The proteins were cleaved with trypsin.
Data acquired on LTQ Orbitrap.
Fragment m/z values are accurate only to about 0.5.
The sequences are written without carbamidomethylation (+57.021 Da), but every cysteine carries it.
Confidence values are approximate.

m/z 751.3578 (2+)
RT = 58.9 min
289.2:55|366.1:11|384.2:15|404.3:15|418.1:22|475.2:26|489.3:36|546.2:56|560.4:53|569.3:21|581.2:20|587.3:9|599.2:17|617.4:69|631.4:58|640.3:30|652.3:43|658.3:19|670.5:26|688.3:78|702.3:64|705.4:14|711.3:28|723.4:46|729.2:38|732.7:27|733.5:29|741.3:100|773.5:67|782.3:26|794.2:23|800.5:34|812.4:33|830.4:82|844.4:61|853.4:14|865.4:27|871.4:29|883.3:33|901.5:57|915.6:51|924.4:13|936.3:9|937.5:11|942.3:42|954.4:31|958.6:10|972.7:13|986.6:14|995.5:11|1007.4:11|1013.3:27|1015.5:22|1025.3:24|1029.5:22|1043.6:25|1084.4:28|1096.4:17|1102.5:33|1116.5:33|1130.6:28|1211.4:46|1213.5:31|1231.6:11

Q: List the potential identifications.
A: {"GGDSGAAAAAAAAAAADGR": 0.90}

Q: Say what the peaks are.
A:
289.2  a4
418.1  y4
489.3  y5
560.4  y6
569.3  b8-H2O
587.3  b8
631.4  y7
640.3  b9-H2O
658.3  b9
702.3  y8
711.3  b10-H2O
773.5  y9
800.5  b11
844.4  y10
871.4  b12
915.6  y11
924.4  b13-H2O
986.6  y12
995.5  b14-H2O

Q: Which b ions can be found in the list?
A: b8, b9, b11 and b12.

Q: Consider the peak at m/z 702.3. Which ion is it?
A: m/z 702.3 corresponds to y8, i.e. the last 8 residues (AAAAADGR), charge 1+.

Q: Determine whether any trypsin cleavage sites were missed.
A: Zero.

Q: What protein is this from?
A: Major ampullate spidroin 3B variant 3 (MaSp3B3, A0A8X6WIM3), residues 1660 to 1678.